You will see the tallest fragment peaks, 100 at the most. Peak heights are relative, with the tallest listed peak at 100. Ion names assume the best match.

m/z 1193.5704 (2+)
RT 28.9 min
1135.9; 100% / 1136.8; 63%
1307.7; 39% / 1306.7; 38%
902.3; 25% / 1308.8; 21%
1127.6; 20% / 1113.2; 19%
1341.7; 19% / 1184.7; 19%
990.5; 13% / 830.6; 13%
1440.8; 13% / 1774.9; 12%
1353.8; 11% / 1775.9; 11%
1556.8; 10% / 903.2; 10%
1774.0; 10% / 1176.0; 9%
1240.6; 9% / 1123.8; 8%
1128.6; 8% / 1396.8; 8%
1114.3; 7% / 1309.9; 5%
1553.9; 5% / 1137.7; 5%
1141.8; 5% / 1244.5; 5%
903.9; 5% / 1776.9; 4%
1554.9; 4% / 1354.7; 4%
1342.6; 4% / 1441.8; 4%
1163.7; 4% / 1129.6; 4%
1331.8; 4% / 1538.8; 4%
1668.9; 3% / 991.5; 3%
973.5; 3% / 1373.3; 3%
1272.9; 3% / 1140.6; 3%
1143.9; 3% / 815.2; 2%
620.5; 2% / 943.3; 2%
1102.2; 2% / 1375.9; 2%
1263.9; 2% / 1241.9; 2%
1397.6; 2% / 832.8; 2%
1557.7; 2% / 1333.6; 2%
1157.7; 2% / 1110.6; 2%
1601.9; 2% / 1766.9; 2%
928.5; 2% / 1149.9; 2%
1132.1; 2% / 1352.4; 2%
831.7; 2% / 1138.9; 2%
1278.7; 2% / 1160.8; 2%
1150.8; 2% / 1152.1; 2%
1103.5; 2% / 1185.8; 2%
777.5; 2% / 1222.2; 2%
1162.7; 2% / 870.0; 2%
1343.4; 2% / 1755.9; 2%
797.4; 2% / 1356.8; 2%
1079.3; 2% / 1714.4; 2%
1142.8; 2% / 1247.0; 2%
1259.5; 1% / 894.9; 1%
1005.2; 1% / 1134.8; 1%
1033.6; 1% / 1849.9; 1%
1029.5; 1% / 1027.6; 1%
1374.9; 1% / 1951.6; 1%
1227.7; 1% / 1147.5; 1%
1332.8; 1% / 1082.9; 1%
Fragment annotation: 620.5 = y5, 830.6 = y7 +PL, 990.5 = y8 +C(+57.02), 1127.6 = y9 +H, 1240.6 = y10 +L, 1341.7 = y11 +T, 1440.8 = y12 +V, 1553.9 = y13 +I, 1668.9 = y14 +D, 1396.8 = b12, 1556.8 = b13 +C(+57.02), 1766.9 = b15 +PL, 973.5 = y8-NH3, 1110.6 = y9-NH3, 1538.8 = b13-H2O, 1184.7 = precursor-H2O^2+, 831.7 = y7 13C, 991.5 = y8 13C, 1342.6 = y11 13C, 1397.6 = b12 13C, 1441.8 = y12 13C, 1554.9 = y13 13C, 1557.7 = b13 13C
Best match: EMLEQSDIVTLHC(+57.02)PLTEQSR, 80%; alternatively EM(+15.99)LEQADIVTLHC(+57.02)PLTEQSR, 5%
Different peptides fit this precursor.
Precursor neutral mass: 2385.126 Da

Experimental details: The biological source of the sample is Eubacterium limosum. The study asks which enzymes let the human gut acetogen Eubacterium limosum demethylate proline betaine to N-methyl proline. Cells grown on defined medium with proline betaine were profiled by proteomics, and the proteomes were compared with lactate-grown cells to find the proline betaine:tetrahydrofolate methyltransferase system. Recorded for this sample: strain: ATCC 8486; material: cells; medium: defined medium with 50 mM proline betaine; treatment: growth substrate proline betaine. Peptides were produced with trypsin as the protease. MS used: Orbitrap Fusion. Fragment tolerance: 0.5 m/z.